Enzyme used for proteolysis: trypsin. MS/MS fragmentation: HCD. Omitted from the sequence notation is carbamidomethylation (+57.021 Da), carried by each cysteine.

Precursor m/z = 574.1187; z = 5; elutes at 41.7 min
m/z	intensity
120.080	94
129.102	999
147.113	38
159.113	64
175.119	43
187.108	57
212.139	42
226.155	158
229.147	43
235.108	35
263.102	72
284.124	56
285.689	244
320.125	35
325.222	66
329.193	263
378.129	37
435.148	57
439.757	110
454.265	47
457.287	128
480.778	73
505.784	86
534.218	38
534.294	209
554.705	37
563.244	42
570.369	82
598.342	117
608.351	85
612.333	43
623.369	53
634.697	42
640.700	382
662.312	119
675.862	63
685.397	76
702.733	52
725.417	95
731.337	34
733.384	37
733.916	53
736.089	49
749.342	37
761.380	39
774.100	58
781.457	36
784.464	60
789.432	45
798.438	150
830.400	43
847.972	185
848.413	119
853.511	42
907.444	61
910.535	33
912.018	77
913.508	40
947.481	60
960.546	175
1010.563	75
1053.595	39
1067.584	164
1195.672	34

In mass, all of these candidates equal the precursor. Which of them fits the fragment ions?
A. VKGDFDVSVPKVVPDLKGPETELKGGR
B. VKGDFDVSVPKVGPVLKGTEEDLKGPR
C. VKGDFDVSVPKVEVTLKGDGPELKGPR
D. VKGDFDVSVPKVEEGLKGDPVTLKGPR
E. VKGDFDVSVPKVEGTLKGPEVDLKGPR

Which one? E, VKGDFDVSVPKVEGTLKGPEVDLKGPR. b and y ions matched to peaks: 14 for A, 20 for B, 21 for C, 20 for D and 29 for E.

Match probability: 98%
Annotated peaks: 640.70 (y18+++); 329.19 (y3); 285.69 (y5++); 534.29 (y10++); 847.97 (y16++); 960.55 (y18++); 1067.58 (y10); 226.16 (internal PK); 798.44 (y15++); 457.29 (y4); 848.41 (b8); 662.31 (b6); 598.34 (y11++); 120.08 (F immonium); 505.78 (y9++); 608.35 (y17+++); 570.37 (y5); 912.02 (y17++); 685.40 (y6); 1010.56 (y9); 263.10 (internal DF); 325.22 (internal VPK); 159.11 (internal VS-CO); 784.46 (y7); 947.48 (b9); 774.10 (y22+++); 187.11 (internal VS); 435.15 (internal GDFD); 284.12 (internal GPE); 733.92 (y14++); 702.73 (y20+++); 454.27 (internal PKVE); 789.43 (y15-H2O++); 830.40 (b8-H2O); 229.15 (y4++); 612.33 (internal PKVEGT); 175.12 (y1); 913.51 (y8); 761.38 (b7); 1053.60 (y20++); 378.13 (internal DFD); 733.38 (a7); 320.13 (internal GDF); 235.11 (internal DF-CO); 1195.67 (y11)